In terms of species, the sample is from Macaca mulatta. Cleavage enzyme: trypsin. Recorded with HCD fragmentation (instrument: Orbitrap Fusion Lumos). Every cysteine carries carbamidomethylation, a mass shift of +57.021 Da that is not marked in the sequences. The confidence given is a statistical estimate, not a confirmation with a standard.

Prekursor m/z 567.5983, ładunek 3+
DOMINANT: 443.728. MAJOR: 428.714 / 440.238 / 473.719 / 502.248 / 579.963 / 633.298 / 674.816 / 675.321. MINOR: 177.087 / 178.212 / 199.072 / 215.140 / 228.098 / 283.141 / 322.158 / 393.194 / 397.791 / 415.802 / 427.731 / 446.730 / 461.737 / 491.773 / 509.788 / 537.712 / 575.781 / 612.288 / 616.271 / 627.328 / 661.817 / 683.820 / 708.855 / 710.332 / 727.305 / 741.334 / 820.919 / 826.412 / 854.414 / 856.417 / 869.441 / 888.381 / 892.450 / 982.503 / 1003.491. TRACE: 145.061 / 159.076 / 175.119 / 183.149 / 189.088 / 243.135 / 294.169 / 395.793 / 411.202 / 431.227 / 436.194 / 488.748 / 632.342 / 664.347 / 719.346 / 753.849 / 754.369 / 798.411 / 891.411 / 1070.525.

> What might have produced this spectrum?
1. HRHPDAAAFFDTASTG (very high, 99%)

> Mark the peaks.
y2	177.087
b2	294.169
b3	431.227
b5++	322.158
b7++	393.194
b8	856.417
b8++	428.714
b9	1003.491
b9++	502.248
b10++	575.781
b11++	633.298
b12++	683.820
b13++	719.346
y2-H2O	159.076
b12-H2O++	674.816
b13-H2O++	710.332
b14-H2O++	753.849
b12-H2O++ 13C	675.321